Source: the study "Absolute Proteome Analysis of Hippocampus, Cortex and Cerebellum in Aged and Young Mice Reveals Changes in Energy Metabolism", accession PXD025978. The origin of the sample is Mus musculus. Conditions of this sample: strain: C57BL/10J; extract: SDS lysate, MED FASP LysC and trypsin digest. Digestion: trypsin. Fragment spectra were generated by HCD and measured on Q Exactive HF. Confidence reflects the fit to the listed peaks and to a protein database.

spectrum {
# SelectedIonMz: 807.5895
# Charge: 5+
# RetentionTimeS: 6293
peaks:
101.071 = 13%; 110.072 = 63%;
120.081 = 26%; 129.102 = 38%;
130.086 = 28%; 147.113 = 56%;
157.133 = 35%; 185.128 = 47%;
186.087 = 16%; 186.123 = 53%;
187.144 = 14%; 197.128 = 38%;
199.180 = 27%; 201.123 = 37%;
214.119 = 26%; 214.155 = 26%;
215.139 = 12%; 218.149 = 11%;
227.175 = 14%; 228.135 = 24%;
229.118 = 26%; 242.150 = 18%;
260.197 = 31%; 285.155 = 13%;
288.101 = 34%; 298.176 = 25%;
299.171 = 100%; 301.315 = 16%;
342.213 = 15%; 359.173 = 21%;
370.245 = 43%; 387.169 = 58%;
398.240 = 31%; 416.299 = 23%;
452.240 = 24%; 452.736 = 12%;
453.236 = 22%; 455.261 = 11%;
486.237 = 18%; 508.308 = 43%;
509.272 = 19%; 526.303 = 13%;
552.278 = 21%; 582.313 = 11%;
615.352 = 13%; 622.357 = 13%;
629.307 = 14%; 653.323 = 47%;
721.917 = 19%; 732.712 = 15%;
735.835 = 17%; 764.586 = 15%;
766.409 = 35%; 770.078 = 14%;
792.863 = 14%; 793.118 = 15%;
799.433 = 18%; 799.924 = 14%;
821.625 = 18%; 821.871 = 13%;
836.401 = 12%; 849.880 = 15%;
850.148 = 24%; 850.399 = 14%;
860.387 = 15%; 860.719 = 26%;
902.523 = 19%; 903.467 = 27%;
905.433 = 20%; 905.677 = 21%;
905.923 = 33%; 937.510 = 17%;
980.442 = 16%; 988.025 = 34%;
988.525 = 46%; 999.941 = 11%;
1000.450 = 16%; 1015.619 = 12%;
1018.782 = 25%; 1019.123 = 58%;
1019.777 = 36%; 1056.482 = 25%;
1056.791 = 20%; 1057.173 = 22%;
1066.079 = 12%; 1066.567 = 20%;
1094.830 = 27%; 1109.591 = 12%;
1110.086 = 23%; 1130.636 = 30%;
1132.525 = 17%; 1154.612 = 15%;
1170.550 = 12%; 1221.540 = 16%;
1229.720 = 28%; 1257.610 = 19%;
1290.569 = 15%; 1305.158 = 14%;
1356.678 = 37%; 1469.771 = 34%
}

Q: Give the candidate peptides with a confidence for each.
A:
1. LANVQLLDIDGGFVHSDGAISCHDMFDFLHLTGGGYAK (99%)

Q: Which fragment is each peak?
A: immonium Q 101.071, immonium H 110.072, immonium F 120.081, y1-H2O 129.102, y1-NH3 130.086, y1 147.113, a2 157.133, b2 185.128, y2-NH3 201.123, y2 218.149, int. GAI 242.150, int. ANV 285.155, b3 299.171, a4 370.245, b4 398.240, y9++ 452.240, int. NVQL 455.261, b5-NH3 509.272, b5 526.303, y6 552.278, y11++ 582.313, b6-NH3 622.357, y7 653.323, y8 766.409, y15++ 836.401, y24+++ 860.387, y24+++ isotope 860.719, y9 903.467, y28+++ 980.442, y18++ 999.941, y18++ isotope 1000.450, y29+++ 1018.782, y29+++ isotope 1019.123, y19++ 1056.482, y31+++ 1094.830, y32+++ 1132.525, y23++ 1221.540